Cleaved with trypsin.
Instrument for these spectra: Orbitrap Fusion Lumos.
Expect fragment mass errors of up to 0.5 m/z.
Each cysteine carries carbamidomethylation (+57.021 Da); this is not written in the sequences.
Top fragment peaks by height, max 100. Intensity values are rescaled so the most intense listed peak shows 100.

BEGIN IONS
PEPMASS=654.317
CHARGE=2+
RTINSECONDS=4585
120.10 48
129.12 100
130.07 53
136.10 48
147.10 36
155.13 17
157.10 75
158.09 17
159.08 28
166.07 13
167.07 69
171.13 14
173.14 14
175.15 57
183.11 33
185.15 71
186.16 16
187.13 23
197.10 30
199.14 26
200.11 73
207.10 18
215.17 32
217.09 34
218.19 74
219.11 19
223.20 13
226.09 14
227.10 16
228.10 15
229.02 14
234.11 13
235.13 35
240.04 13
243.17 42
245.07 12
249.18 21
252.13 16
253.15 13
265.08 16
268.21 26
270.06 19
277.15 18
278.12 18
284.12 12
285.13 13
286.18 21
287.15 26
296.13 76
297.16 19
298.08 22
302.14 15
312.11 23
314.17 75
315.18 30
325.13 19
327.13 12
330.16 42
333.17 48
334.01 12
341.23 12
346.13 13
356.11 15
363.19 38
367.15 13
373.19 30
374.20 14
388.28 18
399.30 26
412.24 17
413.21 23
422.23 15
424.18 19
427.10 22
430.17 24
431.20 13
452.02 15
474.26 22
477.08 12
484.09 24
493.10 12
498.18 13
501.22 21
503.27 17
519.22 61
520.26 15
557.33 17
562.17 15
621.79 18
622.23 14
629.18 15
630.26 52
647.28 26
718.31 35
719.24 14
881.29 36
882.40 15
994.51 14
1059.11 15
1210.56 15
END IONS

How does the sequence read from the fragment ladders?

The precursor ion at m/z 654.317 carries charge 2+, so its neutral mass is 1306.619 Da.

y-ion ladder, read starting at the C-terminus, from H2O plus a proton (19.018):
y1 147.10: +128.08 = K/Q
y2 218.19: +71.09 = A
y3 333.17: +114.98 = D
y4 519.22: +186.05 = W
y5 647.28: +128.06 = K/Q
y6 718.31: +71.03 = A
y7 881.29: +162.98 = Y
y8 994.51: +113.22 = L/I
y10 1210.56: +216.05 = perhaps D + T, or E + S (order unknown)
What is left from the last y ion to MH+: 97.07 = P

b-ion ladder, read starting at the N-terminus, from a single proton (1.007):
b2 185.15: +184.14 = perhaps A + L/I, or P + S (order unknown)
b3 314.17: +129.02 = E
b4 427.10: +112.93 = L/I

Given the precursor mass, the b ion at 185.15 and the y ion at 1210.56 break bonds that are 87.08 apart: S

The peptide assignment is PSEIYAQWDAK, for which the calculated mass is 1306.619 Da. The ladders do not distinguish L from I or K from Q.

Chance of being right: 0.99
Peak identities:
129.12: y1-H2O
296.13: b3-H2O
157.10: a2
314.17: b3
218.19: y2
200.11: y2-H2O
185.15: b2
167.07: b2-H2O
519.22: y4
333.17: y3
136.10: imm(Y)
881.29: y7
147.10: y1
718.31: y6
159.08: imm(W)
647.28: y5
399.30: a4
427.10: b4
501.22: y4-H2O
286.18: a3
520.26: y4 iso1
882.40: y7 iso1
1210.56: y10
719.24: y6 iso1
994.51: y8